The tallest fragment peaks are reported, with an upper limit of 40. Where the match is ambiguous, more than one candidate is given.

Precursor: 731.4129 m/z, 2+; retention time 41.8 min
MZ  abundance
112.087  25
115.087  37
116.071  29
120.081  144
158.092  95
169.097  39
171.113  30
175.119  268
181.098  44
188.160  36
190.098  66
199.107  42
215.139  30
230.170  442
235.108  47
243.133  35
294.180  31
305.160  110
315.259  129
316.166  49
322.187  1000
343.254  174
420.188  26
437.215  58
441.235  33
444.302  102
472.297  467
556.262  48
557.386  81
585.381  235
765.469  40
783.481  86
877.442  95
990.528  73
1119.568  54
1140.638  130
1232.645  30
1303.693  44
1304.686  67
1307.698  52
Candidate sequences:
1. [TMT6plex]-LELPTLEDFR	firm
Mods: a TMT 6/10/11-plex tag on the N-terminus
Chemical formula: C64[13C]4H109N14[15N]O20
Precursor error: +2.4 ppm
Intensity explained: 89%
Cleavages seen: 7 of 9
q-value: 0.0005
Precursor neutral mass: 1460.811 Da
Assigned peaks: 175.12 (y(1)+), 322.19 (y(2)+), 437.22 (y(3)+), 877.44 (y(7)+), 990.53 (y(8)+), 1119.57 (y(9)+), 343.25 (b(1)+), 472.30 (b(2)+), 585.38 (b(3)+), 783.48 (b(5)+), 1140.64 (b(8)+), 158.09 (y(1)-NH3+), 305.16 (y(2)-NH3+), 420.19 (y(3)-NH3+), 765.47 (b(5)-H2O+), 315.26 (a(1)+), 444.30 (a(2)+), 557.39 (a(3)+), 171.11 (internal-PT-CO), 181.10 (internal-PT-H2O), 199.11 (internal-PT), 215.14 (internal-TL), 243.13 (internal-EL), 441.24 (internal-ELPT), 556.26 (internal-PTLED), 112.09 (immonium R-NH3), 120.08 (immonium F), 230.17 (cleaved tag)

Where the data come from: A single TMT-labelled proteomics run of an Erwinia sample, apparently testing acquisition settings (Top10 HCD, isolation width 2, stepped collision energy 45, 60 min gradient). Digestion protease: trypsin. Acquired with HCD fragmentation.